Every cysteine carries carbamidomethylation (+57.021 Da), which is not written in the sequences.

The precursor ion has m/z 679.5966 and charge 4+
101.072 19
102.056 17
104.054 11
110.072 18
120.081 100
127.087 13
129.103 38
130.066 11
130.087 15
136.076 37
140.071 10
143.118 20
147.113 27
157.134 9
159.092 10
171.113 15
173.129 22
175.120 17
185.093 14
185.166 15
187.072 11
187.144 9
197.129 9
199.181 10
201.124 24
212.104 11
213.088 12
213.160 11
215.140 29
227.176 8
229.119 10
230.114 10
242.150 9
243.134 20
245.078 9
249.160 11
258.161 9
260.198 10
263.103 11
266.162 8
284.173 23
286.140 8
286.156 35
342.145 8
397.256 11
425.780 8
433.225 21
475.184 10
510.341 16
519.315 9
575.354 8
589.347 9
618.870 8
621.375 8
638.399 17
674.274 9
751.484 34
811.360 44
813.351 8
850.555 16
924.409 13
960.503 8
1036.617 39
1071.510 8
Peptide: QTFDEADKNGDGSLSIGEVLQLLHK at M+1 - 0.85
Modifications: none | Protein match: 1-phosphatidylinositol 4,5-bisphosphate phosphodiesterase eta-2 (PLCH2, O75038) | Residues: 176-200 | Species: Homo sapiens | Observed mass: 2714.357 Da (M+1 peak) | Order not fixed by the main ion series: Q1-T2, F3-L14, G17-E18
Marked peaks: 147.113 -> y1+ | 284.173 -> y2+ | 397.256 -> y3+ | 510.341 -> y4+ | 638.399 -> y5+ | 751.484 -> y6+ | 850.555 -> y7+ | 425.780 -> y7++ | 1036.617 -> y9+ | 575.354 -> y10++ | 618.870 -> y11++ | 230.114 -> b2+ | 129.103 -> y1-H2O+ | 130.087 -> y1-NH3+ | 266.162 -> y2-H2O+ | 621.375 -> y5-NH3+ | 212.104 -> b2-H2O+ | 213.088 -> b2-NH3+ | 475.184 -> b4-NH3+ | 674.274 -> b6-H2O+ | 924.409 -> b18-NH3++ | 101.072 -> a1+ | 143.118 -> IG-CO internal | 171.113 -> IG internal | 173.129 -> SL-CO internal | 185.166 -> VL-CO internal | 187.072 -> AD internal | 199.181 -> LL-CO internal | 201.124 -> SL internal | 213.160 -> VL internal | 227.176 -> LL internal | 229.119 -> EV internal | 242.150 -> LQ internal | 245.078 -> DE internal | 263.103 -> FD internal | 286.140 -> GEV internal | 102.056 -> E immonium | 110.072 -> H immonium | 120.081 -> F immonium

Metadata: Sample species: Homo sapiens. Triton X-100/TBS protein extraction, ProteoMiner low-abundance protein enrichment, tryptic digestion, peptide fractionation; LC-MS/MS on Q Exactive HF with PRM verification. Sample conditions: material: bladder tissue; method: LC-MS/MS, Q Exactive HF. Digestion protease: trypsin. Dissociation method: HCD.